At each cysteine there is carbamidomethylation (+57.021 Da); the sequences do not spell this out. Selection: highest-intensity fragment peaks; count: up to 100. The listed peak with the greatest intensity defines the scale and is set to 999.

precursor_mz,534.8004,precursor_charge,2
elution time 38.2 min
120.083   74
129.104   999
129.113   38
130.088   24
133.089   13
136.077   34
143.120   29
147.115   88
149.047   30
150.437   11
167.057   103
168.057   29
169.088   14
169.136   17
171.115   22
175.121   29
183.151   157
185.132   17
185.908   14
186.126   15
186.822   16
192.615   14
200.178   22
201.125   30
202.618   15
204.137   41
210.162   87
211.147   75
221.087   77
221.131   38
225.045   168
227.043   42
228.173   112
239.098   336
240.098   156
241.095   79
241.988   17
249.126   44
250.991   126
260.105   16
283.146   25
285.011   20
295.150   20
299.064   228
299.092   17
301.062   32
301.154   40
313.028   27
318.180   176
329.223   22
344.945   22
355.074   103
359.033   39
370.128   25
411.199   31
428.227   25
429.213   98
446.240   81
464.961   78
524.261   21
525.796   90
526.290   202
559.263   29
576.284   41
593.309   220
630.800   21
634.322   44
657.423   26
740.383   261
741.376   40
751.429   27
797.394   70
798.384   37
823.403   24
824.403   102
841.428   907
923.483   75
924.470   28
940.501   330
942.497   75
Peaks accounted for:
Imm-F 120.083
y1-18 129.104
y1-17 130.088
y1 147.115
y2-18 186.126
a2 200.178
int. VT 201.125
y2 204.137
b2-18 210.162
b2-17 211.147
int. TF-28 221.131
b2 228.173
int. TF 249.126
int. FF 295.150
y3-17 301.154
y3 318.180
b3 329.223
y4-18 428.227
y4-17 429.213
y4 446.240
parent-18(2+) 525.796
parent-17(2+) 526.290
y5-17 576.284
y5 593.309
y6 740.383
b6 751.429
y7-17 824.403
y7 841.428
y8-17 923.483
y8 940.501
Top hit: KVTFFQNGK, probability 0.99
Monoisotopic mass: 1067.5764 Da | Mass error: +9.2 ppm | Cleavages seen: 8 of 8 | Observed mass: 1067.586 Da | Stretches of unproven order: none

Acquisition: Sample species: Homo sapiens. The technique used to fragment the peptides was HCD.